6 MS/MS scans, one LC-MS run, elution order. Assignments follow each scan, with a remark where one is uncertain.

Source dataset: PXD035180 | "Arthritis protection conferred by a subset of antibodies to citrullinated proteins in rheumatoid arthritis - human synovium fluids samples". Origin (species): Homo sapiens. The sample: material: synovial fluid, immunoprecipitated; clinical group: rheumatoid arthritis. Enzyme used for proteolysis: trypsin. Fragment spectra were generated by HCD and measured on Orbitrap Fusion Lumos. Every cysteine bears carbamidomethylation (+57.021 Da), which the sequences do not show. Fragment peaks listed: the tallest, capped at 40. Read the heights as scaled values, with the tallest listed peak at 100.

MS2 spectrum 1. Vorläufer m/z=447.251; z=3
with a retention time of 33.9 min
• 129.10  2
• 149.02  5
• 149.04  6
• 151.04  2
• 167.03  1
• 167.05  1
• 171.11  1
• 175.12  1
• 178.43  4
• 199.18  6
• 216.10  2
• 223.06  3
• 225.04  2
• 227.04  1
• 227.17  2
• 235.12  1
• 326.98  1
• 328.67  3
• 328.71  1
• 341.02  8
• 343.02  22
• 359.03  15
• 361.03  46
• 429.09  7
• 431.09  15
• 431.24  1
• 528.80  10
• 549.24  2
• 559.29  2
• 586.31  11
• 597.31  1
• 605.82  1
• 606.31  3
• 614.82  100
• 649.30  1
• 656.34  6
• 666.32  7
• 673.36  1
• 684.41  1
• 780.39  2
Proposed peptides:
1. SQLQKVPPEWK: 90%
Explained intensity: 6% | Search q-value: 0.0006 | Order not fixed by the main ion series: S1-Q2, L3-V6, P8-K11
Explained peaks:
656.34  y5
328.67  y5 2+
559.29  y4
216.10  b2
129.10  y1-H2O
684.41  b6

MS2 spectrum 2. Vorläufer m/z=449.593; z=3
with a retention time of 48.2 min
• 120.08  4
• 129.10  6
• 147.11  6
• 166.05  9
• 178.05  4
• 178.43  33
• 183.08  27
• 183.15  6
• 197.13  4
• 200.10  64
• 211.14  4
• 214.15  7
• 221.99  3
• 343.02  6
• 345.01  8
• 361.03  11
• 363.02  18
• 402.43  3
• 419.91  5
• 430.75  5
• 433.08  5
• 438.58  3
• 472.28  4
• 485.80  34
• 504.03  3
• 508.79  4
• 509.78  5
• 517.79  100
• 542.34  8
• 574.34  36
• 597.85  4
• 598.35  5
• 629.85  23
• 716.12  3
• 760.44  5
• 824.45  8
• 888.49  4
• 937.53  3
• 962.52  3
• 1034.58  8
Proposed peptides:
1. AQIPILRM[Oxidation]NFK: 99%
Explained intensity: 68% | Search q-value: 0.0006 | Order not fixed by the main ion series: A1-Q2, L6-F10
Explained peaks:
517.79  y8 2+
200.10  b2
574.34  y9 2+
485.80  y8-CH4SO 2+
183.08  b2-NH3
629.85  y10-NH3 2+
542.34  y9-CH4SO 2+
1034.58  y8
824.45  y6
147.11  y1
183.15  int(IP-CO)
129.10  y1-H2O
760.44  y6-CH4SO
120.08  Imm-F
211.14  int(IP)
937.53  y7

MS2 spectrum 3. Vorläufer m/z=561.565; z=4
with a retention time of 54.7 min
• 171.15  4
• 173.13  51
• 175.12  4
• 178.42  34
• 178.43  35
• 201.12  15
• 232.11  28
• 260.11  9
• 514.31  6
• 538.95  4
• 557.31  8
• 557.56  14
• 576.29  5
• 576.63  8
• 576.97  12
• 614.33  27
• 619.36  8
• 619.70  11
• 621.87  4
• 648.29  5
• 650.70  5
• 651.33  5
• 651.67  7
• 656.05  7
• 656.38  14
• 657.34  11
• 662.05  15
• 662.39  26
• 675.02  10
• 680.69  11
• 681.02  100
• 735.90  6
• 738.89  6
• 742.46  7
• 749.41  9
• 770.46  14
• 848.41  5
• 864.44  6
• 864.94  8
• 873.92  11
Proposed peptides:
1. CVQSTKPSLMIQKAAIQALR: 90%
Explained intensity: 26% | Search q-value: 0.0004 | Order not fixed by the main ion series: C1-V2, S4-K6, P7-L9, M10-K13, A14-L19
Explained peaks:
232.11  a2
662.39  y18 3+ iso1
662.05  y18 3+
557.56  prec-NH3 4+ iso1
770.46  y14 2+
619.70  y17 3+ iso1
260.11  b2
557.31  prec-NH3 4+
619.36  y17 3+
742.46  y7
621.87  y11 2+
175.12  y1

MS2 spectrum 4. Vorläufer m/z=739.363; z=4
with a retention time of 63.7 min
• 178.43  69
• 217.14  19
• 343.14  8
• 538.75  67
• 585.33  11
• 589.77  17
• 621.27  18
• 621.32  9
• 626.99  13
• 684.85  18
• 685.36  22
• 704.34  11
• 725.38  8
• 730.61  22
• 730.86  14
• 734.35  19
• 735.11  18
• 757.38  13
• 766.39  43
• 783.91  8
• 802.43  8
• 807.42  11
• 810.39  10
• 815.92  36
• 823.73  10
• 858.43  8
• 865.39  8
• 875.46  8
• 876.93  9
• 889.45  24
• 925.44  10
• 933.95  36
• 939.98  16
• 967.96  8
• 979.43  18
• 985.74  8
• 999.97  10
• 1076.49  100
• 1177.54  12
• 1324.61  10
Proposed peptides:
1. EVKVEKPTADAEAYVFTPNMICAGGEK: 90%
Explained intensity: 60% | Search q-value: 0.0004 | Order not fixed by the main ion series: E1-E5, K6-A13, C22-K27
Explained peaks:
1076.49  y10
538.75  y10 2+
766.39  b14 2+
815.92  b15 2+
889.45  b16 2+
685.36  b13 2+ iso1
734.35  y7
735.11  prec-NH3 4+
684.85  b13 2+
621.27  y6
979.43  y9
939.98  b17 2+
757.38  b14-H2O 2+
626.99  b17 3+
1177.54  y11
585.33  b5
1324.61  y12
865.39  y8
343.14  int(PNM)

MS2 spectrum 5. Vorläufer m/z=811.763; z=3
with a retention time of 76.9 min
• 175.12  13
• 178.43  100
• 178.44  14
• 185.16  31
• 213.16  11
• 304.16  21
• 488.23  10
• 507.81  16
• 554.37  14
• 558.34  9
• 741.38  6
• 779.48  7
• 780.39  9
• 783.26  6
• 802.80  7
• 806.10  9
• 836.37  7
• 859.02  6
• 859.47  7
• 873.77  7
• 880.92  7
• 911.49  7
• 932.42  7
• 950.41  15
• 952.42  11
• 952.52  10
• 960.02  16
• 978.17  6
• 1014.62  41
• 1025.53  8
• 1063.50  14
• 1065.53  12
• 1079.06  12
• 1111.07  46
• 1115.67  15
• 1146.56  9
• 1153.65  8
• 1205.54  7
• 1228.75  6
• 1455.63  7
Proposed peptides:
1. VIGNMGQTM[Oxidation]EQLTPELKSSILK: 70%
2. VIGNM[Oxidation]GQTMEQLTPELKSSILK: 15%
Explained peaks (best match):
1111.07  y20 2+
1014.62  y9
185.16  a2
507.81  y9 2+
960.02  y17 2+
1115.67  y10
1079.06  y20-CH4SO 2+
213.16  b2
806.10  prec-NH3 3+
558.34  y10 2+
1025.53  y18 2+
1205.54  b11
1228.75  y11

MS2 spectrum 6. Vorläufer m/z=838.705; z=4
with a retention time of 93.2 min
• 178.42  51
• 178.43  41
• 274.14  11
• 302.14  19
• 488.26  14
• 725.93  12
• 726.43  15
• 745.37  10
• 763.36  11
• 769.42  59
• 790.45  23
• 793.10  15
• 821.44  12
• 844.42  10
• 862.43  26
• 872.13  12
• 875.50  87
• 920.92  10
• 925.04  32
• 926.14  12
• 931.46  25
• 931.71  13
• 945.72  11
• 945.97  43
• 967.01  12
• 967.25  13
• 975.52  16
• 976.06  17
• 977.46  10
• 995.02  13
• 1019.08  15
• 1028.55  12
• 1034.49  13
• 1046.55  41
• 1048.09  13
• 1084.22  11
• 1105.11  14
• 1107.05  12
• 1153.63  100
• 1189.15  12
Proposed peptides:
1. EGKEYGVVLAPDGSTVAVEPLLAGLEAGLQGRR: 90%
Explained intensity: 57% | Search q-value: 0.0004 | Order not fixed by the main ion series: E1-V7, D12-G13, S14-T15, A17-V18, P20-R33
Explained peaks:
1153.63  y23 2+
875.50  y17 2+
769.42  y23 3+
1046.55  b10
925.04  y18 2+
862.43  b8
790.45  y15 2+
975.52  b9
1019.08  y20 2+
726.43  y14 2+ iso1
793.10  y24 3+
1105.11  y22 2+
488.26  b9 2+
725.93  y14 2+
1028.55  b10-H2O
1189.15  y24 2+
763.36  b7
844.42  b8-H2O